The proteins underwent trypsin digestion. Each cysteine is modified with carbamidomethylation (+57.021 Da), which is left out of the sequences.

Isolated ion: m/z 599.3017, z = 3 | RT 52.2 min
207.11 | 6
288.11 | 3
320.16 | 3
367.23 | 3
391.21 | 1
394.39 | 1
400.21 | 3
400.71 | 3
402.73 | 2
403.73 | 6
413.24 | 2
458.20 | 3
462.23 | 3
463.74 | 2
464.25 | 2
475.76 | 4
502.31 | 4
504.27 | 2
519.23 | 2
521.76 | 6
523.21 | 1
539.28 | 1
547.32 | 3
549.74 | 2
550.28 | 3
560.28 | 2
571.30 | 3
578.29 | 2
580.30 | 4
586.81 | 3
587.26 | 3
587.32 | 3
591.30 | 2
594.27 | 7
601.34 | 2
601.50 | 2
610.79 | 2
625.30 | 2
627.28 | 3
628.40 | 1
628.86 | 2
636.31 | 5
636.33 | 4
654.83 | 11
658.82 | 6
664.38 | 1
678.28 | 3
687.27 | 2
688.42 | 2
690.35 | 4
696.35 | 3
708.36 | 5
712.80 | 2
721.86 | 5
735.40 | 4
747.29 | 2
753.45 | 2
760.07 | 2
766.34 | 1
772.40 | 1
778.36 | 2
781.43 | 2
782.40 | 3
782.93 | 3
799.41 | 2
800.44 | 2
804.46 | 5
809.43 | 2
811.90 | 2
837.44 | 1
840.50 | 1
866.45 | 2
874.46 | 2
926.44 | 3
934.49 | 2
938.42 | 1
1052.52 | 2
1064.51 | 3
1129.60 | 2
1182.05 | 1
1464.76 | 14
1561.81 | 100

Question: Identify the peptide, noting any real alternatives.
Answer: SFPGVHALDHVNFEVK (confident)

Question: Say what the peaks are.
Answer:
1561.81: y14
1464.76: y13
654.83: y11²⁺
207.11: a2
636.33: y5
735.40: y6
696.35: b7
781.43: a8
504.27: y4-H2O
809.43: b8
625.30: b6
772.40: y14-H2O²⁺
391.21: internal PGVH